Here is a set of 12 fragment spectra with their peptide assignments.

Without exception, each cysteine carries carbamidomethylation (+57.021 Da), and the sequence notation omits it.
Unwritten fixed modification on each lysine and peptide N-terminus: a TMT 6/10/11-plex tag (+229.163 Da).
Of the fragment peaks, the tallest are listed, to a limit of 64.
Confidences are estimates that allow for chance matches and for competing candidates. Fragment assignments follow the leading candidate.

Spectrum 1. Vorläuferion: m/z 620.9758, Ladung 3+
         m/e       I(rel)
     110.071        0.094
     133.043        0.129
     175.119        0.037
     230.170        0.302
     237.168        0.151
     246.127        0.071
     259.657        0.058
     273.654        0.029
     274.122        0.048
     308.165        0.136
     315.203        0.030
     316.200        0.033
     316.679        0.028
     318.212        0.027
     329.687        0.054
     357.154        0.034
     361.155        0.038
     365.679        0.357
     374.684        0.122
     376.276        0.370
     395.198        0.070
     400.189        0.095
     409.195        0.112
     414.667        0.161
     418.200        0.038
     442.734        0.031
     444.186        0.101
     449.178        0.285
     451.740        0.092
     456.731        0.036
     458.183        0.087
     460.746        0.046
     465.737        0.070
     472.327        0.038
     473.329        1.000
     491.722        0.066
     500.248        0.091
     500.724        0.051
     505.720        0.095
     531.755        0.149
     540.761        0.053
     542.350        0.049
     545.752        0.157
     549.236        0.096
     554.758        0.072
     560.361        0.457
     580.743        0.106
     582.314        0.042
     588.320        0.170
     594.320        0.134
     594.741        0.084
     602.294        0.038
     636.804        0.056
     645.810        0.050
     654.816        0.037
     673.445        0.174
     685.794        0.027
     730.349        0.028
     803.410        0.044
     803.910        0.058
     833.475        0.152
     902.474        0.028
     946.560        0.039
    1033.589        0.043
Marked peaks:
376.276: y1
473.329: y2
237.168: y2^2+
560.361: y3
673.445: y4
833.475: y5
946.560: y6
1033.589: y7
273.654: b2^2+
357.154: b3^2+
414.667: b4^2+
458.183: b5^2+
594.741: b7^2+
542.350: y3-H2O
308.165: b3-H3PO4^2+
730.349: b4-H3PO4
365.679: b4-H3PO4^2+
409.195: b5-H3PO4^2+
449.178: b5-H2O^2+
465.737: b6-H3PO4^2+
505.720: b6-H2O^2+
545.752: b7-H3PO4^2+
602.294: b8-H3PO4^2+
645.810: b9-H3PO4^2+
685.794: b9-H2O^2+
588.320: p-H3PO4^3+
246.127: int LC-CO
274.122: int LC
361.155: int SLC
133.043: immonium C(cam)
230.170: intact tag
Likeliest peptide: RCS(+79.97)DSLCLSPK
Confidence: 0.99
Mods: phosphorylation on S3
Measured neutral mass: 1859.906 Da

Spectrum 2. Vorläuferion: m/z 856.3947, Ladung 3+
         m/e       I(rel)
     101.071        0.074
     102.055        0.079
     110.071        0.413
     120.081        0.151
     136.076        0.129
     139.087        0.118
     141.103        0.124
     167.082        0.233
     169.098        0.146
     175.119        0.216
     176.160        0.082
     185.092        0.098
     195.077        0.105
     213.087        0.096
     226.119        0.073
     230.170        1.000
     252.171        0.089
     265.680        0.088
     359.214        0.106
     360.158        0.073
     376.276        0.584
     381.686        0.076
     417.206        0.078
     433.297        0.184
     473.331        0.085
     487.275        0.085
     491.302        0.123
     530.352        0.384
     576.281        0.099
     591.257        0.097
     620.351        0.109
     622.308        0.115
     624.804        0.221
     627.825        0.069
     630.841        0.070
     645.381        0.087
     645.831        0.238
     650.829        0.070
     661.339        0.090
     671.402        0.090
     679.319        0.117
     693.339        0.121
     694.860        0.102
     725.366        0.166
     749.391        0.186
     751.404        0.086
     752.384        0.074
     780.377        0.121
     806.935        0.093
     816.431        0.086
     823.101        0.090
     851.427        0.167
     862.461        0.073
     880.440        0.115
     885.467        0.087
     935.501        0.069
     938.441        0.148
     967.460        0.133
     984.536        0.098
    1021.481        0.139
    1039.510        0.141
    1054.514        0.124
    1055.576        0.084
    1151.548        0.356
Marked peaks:
376.276: y1
491.302: y2
620.351: y3
749.391: y4
880.440: y5
967.460: y6
1151.548: y8
576.281: y8^2+
624.804: y9^2+
622.308: b3
693.339: b4
780.377: b5
851.427: b6
938.441: b7
1039.510: b8
1021.481: b8-H2O
752.384: a5
102.055: immonium E
136.076: immonium Y
230.170: intact tag
Likeliest peptide: DYNASASTIS(+79.97)PPSSMEEDK
Confidence: 0.98
Mods: phosphorylation on S10
Measured neutral mass: 2566.162 Da

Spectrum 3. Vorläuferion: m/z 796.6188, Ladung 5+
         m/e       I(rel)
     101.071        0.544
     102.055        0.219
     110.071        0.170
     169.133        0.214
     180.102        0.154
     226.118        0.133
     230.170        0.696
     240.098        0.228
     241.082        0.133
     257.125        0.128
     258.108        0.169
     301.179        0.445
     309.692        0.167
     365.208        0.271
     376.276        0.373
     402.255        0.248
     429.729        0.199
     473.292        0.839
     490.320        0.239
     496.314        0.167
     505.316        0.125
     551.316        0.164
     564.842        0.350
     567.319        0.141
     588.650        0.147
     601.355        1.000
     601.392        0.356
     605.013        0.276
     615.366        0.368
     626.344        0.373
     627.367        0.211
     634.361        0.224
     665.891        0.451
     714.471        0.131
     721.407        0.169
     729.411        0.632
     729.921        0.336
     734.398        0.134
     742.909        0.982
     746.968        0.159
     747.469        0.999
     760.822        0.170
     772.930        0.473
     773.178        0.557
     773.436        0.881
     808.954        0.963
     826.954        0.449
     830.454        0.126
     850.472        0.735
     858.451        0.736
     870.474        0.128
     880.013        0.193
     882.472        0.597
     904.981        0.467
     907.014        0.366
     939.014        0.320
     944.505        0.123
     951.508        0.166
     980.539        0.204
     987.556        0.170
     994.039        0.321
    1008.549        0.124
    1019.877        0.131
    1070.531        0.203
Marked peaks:
376.276: y1
505.316: y2
634.361: y3
496.314: y4^2+
564.842: y5^2+
615.366: y6^2+
665.891: y7^2+
729.921: y8^2+
773.436: y9^2+
808.954: y10^2+
882.472: y11^2+
588.650: y11^3+
939.014: y12^2+
626.344: y12^3+
951.508: y19^3+
402.255: b2
473.292: b3
601.355: b4
729.411: b5
858.451: b6
1070.531: b8
742.909: b10^2+
826.954: b12^2+
870.474: b13^2+
721.407: y8-NH3^2+
850.472: y11-CH4SO^2+
907.014: y12-CH4SO^2+
734.398: b10-NH3^2+
904.981: b14-H3PO4^2+
830.454: a6
240.098: int QE-H2O
257.125: int QQ
258.108: int QE
627.367: int PDGK
101.071: immonium Q
102.055: immonium E
110.071: immonium H
230.170: intact tag
Likeliest peptide: ATAQQEPDGKPASS(+79.97)PVIM(+15.99)ASQTTHKEEK
Confidence: 0.95
Mods: phosphorylation on S14 and oxidation on M18
Measured neutral mass: 3978.058 Da

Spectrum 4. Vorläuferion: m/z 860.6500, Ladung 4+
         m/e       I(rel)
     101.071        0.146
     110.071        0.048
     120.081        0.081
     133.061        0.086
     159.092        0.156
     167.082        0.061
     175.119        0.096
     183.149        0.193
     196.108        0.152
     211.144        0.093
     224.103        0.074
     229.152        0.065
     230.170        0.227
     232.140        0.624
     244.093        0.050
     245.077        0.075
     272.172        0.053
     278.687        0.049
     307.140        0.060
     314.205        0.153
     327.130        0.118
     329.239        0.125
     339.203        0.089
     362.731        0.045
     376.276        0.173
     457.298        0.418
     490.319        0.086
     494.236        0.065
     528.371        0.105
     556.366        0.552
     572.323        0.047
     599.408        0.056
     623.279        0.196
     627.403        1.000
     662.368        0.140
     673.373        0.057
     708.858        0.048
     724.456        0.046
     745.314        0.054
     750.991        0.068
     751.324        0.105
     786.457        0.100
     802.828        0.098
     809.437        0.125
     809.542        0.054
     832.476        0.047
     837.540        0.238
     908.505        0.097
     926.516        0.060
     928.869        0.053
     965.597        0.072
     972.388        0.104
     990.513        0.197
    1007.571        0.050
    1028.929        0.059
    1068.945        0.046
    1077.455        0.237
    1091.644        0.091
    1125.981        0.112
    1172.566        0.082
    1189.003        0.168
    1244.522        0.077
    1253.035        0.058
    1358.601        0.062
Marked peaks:
175.119: y1
232.140: y2
494.236: y4
623.279: y5
745.314: y12^2+
802.828: y13^2+
928.869: y15^2+
972.388: y16^2+
1028.929: y17^2+
1077.455: y18^2+
1125.981: y19^2+
750.991: y19^3+
329.239: b1
457.298: b2
556.366: b3
627.403: b4
724.456: b5
837.540: b6
965.597: b7
1068.945: y18-NH3^2+
1189.003: y21-H3PO4^2+
1253.035: y22-H3PO4^2+
1091.644: b9-H3PO4
528.371: a3
599.408: a4
809.542: a6
183.149: int PL-CO
211.144: int PL
245.077: int DE
339.203: int PLQ
101.071: immonium Q
110.071: immonium H
120.081: immonium F
230.170: intact tag
751.324: y19^3+ isotope
Likeliest peptide: VQVAPLQGS(+79.97)PPLSHDDRGFEMMDEFDGR
Confidence: 0.99
Mods: phosphorylation on S9
Measured neutral mass: 3438.571 Da

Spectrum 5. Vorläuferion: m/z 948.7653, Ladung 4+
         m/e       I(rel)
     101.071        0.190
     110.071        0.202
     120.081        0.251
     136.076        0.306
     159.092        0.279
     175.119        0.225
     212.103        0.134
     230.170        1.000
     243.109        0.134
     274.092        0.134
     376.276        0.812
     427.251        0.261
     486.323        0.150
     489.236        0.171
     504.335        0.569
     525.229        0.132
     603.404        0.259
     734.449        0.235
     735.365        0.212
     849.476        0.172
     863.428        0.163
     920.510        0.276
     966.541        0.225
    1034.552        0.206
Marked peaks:
376.276: y1
504.335: y2
603.404: y3
734.449: y4
849.476: y5
920.510: y6
1034.552: y7
525.229: b2
735.365: b4
863.428: b5
966.541: b13^2+
486.323: y2-H2O
427.251: b2-H3PO4
212.103: int PN
243.109: int QN
101.071: immonium Q
136.076: immonium Y
230.170: intact tag
Likeliest peptide: S(+79.97)QPLQNVSAVLQKPNPLYNQNADMVQK
Confidence: 0.90
Mods: phosphorylation on S1
Measured neutral mass: 3791.032 Da

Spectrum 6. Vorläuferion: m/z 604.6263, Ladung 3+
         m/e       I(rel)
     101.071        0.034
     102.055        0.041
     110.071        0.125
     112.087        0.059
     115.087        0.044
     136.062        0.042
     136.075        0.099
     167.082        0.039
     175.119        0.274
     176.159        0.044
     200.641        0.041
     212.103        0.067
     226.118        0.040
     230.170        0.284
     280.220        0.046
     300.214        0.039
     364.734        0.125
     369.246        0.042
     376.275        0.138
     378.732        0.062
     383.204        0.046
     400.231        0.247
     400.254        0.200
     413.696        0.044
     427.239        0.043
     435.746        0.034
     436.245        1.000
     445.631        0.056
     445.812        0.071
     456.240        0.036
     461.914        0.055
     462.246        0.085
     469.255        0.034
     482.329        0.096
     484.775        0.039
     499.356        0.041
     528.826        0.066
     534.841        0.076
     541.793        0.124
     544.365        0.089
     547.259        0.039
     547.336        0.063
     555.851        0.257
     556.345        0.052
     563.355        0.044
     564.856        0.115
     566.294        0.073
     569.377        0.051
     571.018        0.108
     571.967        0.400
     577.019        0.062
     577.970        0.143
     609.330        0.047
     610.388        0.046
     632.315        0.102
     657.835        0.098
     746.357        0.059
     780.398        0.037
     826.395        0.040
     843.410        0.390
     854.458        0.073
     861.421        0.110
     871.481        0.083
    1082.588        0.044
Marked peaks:
175.119: y1
400.231: y3
499.356: b2
378.732: b4^2+
871.481: b5
436.245: b5^2+
484.775: b6^2+
1082.588: b7
541.793: b7^2+
383.204: y3-NH3
469.255: y4-H3PO4
632.315: y5-H3PO4
746.357: y6-H3PO4
843.410: y7-H3PO4
482.329: b2-NH3
610.388: b3-NH3
854.458: b5-NH3
427.239: b5-H2O^2+
657.835: b9-H3PO4^2+
571.967: p-H3PO4^3+
212.103: int PN
226.118: int PQ
101.071: immonium Q
102.055: immonium E
112.087: immonium R-NH3
136.075: immonium Y
230.170: intact tag
Likeliest peptide: RLQEDPNYS(+79.97)PQR
Confidence: 0.99
Mods: phosphorylation on S9
Measured neutral mass: 1810.857 Da

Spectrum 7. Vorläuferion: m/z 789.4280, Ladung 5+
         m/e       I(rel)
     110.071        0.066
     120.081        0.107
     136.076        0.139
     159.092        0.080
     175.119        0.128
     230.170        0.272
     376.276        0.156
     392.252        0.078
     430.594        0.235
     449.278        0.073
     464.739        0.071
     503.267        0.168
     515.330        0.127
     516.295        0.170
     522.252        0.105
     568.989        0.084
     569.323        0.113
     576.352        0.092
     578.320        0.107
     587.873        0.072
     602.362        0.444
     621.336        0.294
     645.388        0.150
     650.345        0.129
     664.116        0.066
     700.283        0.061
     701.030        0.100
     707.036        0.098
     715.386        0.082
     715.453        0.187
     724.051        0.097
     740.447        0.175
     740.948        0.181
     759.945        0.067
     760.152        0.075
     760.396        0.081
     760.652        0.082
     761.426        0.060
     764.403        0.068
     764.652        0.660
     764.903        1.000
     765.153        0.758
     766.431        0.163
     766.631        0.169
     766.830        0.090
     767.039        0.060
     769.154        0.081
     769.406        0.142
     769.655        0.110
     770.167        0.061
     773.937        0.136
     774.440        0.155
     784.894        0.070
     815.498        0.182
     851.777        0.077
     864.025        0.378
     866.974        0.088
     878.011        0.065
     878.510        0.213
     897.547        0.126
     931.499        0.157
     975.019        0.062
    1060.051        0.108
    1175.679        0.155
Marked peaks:
175.119: y1
515.330: y5
602.362: y6
715.453: y7
878.510: y8
1175.679: y11
815.498: y13^2+
864.025: y14^2+
576.352: y14^3+
587.873: b4^2+
392.252: b4^3+
645.388: b5^2+
430.594: b5^3+
773.937: b7^2+
516.295: b7^3+
866.974: b8^2+
578.320: b8^3+
931.499: b9^2+
621.336: b9^3+
975.019: b10^2+
650.345: b10^3+
1060.051: b12-H3PO4^2+
136.076: immonium Y
159.092: immonium W
230.170: intact tag
774.440: b7^2+ isotope
Likeliest peptide: KDKDDQEWESTS(+79.97)PPKPTVYISGVIAR
Confidence: 0.90
Mods: phosphorylation on S12
Measured neutral mass: 3942.104 Da

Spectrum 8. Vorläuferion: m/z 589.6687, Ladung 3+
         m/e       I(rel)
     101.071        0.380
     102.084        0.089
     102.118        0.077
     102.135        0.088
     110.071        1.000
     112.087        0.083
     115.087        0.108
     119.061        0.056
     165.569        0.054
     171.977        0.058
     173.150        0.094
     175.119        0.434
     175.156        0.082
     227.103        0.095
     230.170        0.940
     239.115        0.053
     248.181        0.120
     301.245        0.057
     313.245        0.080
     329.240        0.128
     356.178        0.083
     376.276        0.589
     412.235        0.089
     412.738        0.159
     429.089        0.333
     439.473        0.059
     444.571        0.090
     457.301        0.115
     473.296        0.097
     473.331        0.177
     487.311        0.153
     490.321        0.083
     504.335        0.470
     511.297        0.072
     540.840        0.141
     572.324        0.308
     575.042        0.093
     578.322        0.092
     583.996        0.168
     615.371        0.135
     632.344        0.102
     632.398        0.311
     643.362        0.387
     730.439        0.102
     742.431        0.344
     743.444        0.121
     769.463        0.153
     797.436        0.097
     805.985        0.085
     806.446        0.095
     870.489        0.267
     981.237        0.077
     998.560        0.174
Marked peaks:
376.276: y1
504.335: y2
632.398: y3
769.463: y4
329.240: b1
457.301: b2
572.324: b3
643.362: b4
742.431: b5
870.489: b6
998.560: b7
632.344: b9^2+
487.311: y2-NH3
615.371: y3-NH3
301.245: a1
583.996: p-NH3^3+
101.071: immonium Q
110.071: immonium H
230.170: intact tag
Likeliest peptide: VQDAVQQHQQK
Confidence: 0.99
Mods: only the fixed ones
Measured neutral mass: 1765.984 Da

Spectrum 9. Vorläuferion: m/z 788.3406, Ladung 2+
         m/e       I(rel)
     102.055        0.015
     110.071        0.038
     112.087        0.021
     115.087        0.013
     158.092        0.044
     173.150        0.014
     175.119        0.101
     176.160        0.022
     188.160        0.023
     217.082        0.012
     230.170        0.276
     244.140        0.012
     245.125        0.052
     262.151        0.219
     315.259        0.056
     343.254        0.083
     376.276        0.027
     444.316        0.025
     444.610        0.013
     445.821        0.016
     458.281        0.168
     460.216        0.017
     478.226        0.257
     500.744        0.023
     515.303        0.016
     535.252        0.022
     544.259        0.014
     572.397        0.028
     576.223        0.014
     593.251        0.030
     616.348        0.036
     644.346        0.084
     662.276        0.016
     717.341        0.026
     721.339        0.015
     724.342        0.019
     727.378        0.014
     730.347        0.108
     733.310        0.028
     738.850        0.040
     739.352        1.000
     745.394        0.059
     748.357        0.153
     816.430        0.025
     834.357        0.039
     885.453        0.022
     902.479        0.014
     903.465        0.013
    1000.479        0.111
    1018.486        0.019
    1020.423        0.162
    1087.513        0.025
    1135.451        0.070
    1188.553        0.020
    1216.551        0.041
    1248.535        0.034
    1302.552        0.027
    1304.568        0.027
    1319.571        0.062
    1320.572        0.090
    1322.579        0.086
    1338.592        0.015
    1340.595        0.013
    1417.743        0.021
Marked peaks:
175.119: y1
262.151: y2
478.226: y4
593.251: y5
343.254: b1
458.281: b2
515.303: b3
644.346: b4
745.394: b5
816.430: b6
158.092: y1-NH3
244.140: y2-H2O
245.125: y2-NH3
460.216: y4-H2O
576.223: y5-NH3
662.276: y6-H3PO4
733.310: y7-H3PO4
834.357: y8-H3PO4
1020.423: y10-H3PO4
1135.451: y11-H3PO4
727.378: b5-H2O
885.453: b7-H3PO4
1000.479: b8-H3PO4
1087.513: b9-H3PO4
1216.551: b10-H3PO4
315.259: a1
616.348: a4
739.352: p-H3PO4^2+
217.082: int SE
102.055: immonium E
112.087: immonium R-NH3
230.170: intact tag
Likeliest peptide: LDGETAS(+79.97)DSESR
Confidence: 0.98
Mods: phosphorylation on S7
Measured neutral mass: 1574.667 Da

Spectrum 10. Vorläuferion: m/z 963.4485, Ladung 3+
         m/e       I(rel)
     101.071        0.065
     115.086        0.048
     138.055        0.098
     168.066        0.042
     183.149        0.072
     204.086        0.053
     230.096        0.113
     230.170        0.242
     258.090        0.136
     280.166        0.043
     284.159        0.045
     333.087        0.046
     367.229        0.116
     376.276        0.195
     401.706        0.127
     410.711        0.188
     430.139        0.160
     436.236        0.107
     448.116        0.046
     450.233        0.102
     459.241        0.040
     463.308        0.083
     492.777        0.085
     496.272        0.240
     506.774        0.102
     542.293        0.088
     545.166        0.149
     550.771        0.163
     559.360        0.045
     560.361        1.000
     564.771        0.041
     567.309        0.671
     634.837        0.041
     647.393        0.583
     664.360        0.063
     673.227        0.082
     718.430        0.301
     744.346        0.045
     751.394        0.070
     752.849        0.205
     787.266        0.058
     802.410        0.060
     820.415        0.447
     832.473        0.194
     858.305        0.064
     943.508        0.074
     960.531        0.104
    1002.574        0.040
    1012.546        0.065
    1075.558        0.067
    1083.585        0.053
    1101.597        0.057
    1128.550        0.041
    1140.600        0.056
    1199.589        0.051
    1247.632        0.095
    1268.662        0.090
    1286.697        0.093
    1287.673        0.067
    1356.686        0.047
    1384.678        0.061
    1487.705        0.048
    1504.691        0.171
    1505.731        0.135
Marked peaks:
376.276: y1
463.308: y2
560.361: y3
647.393: y4
718.430: y5
832.473: y6
960.531: y7
1075.558: y8
1504.691: y12
752.849: y12^2+
367.229: b1
496.272: b2
567.309: b3
284.159: b3^2+
664.360: b4
751.394: b5
564.771: b8^2+
943.508: y7-NH3
820.415: b6-H3PO4
410.711: b6-H3PO4^2+
459.241: b7-H3PO4^2+
1101.597: b9-H3PO4
230.096: int PC-CO
258.090: int PC
333.087: int CGD
430.139: int PCGD
448.116: int CGDD
545.166: int PCGDD
673.227: int PCGDDQ
101.071: immonium Q
230.170: intact tag
Likeliest peptide: HEAPSS(+79.97)PLAGQPCGDDQNASPSK
Confidence: 0.98
Mods: phosphorylation on S6
Measured neutral mass: 2887.324 Da

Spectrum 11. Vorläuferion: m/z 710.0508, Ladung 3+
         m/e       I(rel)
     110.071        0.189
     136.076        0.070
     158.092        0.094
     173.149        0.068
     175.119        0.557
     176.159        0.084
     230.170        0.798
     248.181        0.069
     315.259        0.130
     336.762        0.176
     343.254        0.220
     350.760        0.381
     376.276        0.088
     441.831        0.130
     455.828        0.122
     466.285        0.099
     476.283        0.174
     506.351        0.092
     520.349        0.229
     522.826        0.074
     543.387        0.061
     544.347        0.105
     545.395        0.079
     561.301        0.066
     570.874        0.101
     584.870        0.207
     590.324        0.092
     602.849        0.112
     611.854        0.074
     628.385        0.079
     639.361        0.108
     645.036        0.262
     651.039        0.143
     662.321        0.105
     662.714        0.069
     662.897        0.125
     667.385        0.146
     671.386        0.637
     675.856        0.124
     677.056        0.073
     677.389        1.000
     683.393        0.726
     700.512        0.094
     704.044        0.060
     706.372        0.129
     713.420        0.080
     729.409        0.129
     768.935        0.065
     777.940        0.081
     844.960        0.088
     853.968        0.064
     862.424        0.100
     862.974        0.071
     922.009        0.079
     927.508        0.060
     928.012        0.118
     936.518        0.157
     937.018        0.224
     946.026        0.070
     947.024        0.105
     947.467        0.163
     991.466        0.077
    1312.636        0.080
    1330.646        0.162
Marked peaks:
175.119: y1
476.283: y4
706.372: y6
343.254: b1
700.512: b2
350.760: b2^2+
455.828: b4^2+
520.349: b5^2+
584.870: b6^2+
628.385: b7^2+
158.092: y1-NH3
862.424: y8-H3PO4
991.466: y9-H3PO4
1330.646: y12-H3PO4
662.897: b8-H3PO4^2+
713.420: b9-H3PO4^2+
777.940: b10-H3PO4^2+
315.259: a1
677.389: p-H3PO4^3+
704.044: p-H2O^3+
230.170: intact tag
Likeliest peptide: LKPLEESS(+79.97)TETSLR
Confidence: 0.95
Alternatives: LKPLEES(+79.97)STETSLR 0.05
Mods: phosphorylation on S8
Measured neutral mass: 2127.131 Da

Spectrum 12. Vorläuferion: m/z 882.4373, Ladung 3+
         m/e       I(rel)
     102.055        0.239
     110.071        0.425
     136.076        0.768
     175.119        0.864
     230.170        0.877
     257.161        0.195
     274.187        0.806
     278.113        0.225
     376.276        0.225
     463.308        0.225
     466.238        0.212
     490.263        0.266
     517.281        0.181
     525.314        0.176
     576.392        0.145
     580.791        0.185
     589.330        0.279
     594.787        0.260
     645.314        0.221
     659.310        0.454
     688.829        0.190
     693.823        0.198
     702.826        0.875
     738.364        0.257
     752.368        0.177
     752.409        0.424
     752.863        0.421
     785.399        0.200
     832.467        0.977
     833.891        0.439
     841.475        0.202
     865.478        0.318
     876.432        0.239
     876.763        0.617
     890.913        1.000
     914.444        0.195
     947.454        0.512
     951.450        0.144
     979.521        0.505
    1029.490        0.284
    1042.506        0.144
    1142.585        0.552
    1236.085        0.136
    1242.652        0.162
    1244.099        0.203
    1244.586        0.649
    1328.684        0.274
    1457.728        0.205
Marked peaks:
175.119: y1
274.187: y2
490.263: y4
589.330: y5
865.478: y7
979.521: y8
1142.585: y9
1328.684: y11
1457.728: y12
517.281: b3
466.238: b6^2+
594.787: b8^2+
659.310: b9^2+
702.826: b10^2+
833.891: b12^2+
890.913: b13^2+
947.454: b14^2+
1236.085: b19^2+
257.161: y2-NH3
785.399: b5-NH3
914.444: b6-NH3
1042.506: b7-NH3
693.823: b10-H2O^2+
876.432: p-H2O^3+
876.763: p-NH3^3+
278.113: int YN
102.055: immonium E
136.076: immonium Y
230.170: intact tag
Likeliest peptide: SAEREEQEESVYNLYVSEVR
Confidence: 0.99
Mods: only the fixed ones
Measured neutral mass: 2644.290 Da

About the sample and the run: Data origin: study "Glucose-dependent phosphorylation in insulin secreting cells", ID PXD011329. Sample species: Rattus norvegicus. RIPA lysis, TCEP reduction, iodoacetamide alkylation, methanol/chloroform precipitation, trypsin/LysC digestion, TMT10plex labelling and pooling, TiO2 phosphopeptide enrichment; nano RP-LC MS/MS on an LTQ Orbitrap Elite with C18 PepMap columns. Cleavage enzyme: trypsin. What were the spectra measured on? LTQ Orbitrap Elite.